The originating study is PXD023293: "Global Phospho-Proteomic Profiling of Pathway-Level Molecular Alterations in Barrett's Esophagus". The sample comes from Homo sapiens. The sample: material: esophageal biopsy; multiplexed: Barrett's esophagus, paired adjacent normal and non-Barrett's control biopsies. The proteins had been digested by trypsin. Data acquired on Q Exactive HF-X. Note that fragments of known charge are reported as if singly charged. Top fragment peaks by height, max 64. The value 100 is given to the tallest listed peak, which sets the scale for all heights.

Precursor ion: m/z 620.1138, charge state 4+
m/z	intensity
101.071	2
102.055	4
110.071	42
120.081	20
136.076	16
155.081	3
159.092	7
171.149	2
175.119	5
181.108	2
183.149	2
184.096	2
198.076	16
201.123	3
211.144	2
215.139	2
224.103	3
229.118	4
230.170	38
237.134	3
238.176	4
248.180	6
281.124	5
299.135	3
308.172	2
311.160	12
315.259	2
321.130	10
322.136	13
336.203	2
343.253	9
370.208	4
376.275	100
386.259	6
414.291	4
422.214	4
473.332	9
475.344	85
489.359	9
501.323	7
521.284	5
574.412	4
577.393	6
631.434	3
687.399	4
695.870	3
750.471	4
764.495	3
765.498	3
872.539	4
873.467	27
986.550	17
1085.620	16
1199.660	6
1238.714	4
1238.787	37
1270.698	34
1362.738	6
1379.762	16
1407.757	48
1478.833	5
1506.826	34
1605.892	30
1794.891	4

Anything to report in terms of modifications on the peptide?
Yes. What should be reported: a TMT 6/10/11-plex tag on the N-terminus and a TMT 6/10/11-plex tag on K20.

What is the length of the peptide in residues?
20 residues in total.

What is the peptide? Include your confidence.
[TMT6plex]-IASWADLVNAHVVPGSGVVK[TMT6plex], 0.99

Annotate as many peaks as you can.
immonium H = 110.07 | internal-PG = 155.08 | immonium W = 159.09 | internal-DL-CO = 201.12 | internal-DL = 229.12 | whole tag = 230.17 | internal-HV = 237.13 | y2^2+ = 238.18 | internal-PGSG = 299.14 | internal-AHV = 308.17 | a1 = 315.26 | internal-HVV = 336.20 | b1 = 343.25 | y1 = 376.28 | b2 = 414.29 | internal-VNAH = 422.21 | a3 = 473.33 | y2 = 475.34 | b3 = 501.32 | y3 = 574.41 | y4 = 631.43 | b4 = 687.40 | b11-NH3^2+ = 695.87 | y7 = 872.54 | b6 = 873.47 | b7 = 986.55 | b8 = 1085.62 | b9 = 1199.66 | b10 = 1270.70 | a11 = 1379.76 | b11 = 1407.76 | a12 = 1478.83 | b12 = 1506.83 | b13 = 1605.89